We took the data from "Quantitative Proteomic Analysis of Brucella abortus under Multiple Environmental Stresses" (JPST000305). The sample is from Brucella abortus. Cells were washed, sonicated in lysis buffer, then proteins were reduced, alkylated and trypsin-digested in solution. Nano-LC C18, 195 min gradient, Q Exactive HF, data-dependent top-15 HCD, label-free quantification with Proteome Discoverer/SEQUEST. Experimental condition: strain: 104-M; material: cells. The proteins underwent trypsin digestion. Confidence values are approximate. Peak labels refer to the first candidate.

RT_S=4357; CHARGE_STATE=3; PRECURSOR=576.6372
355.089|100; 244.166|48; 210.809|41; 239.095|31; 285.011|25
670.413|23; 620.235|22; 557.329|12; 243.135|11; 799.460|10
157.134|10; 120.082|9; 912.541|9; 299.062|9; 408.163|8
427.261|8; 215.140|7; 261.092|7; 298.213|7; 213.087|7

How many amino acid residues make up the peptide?
15 residues in total.

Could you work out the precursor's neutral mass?
(m/z − 1.00728) × 3 = 1726.890 Da.

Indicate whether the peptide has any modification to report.
No modification to report.

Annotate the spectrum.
[(244.17, "y_2 +PK"), (557.33, "y_5 +AIE"), (670.41, "y_6 +I"), (799.46, "y_7 +E"), (912.54, "y_8 +I"), (261.09, "b_2 +ME"), (408.16, "b_3 +F"), (620.24, "b_5 +PD"), (298.21, "IAI internal"), (120.08, "immonium F")]

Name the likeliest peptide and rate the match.
MEFPDPVIEIAIEPK
Probability correct: 99%
Other candidates: none

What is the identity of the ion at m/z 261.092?
m/z 261.092 corresponds to b_2, i.e. the first 2 residues (ME), charge 1+.

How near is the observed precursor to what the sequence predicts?
By calculation the m/z is 576.6357, which means an error of +2.7 ppm.